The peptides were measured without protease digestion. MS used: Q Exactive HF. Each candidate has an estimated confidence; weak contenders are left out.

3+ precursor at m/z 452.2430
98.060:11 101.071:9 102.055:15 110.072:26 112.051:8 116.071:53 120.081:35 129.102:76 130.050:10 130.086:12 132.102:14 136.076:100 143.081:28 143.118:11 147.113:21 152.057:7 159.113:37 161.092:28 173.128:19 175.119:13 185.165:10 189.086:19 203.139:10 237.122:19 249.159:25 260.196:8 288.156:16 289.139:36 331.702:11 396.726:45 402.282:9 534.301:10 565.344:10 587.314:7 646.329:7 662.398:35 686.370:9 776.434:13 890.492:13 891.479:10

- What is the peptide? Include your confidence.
  1. STYLNNPYVRK - secure

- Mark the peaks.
  147.113  y1
402.282  y3
565.344  y4
662.398  y5
331.702  y5++
776.434  y6
189.086  b2
129.102  y1-H2O
130.086  y1-NH3
161.092  a2
136.076  immonium Y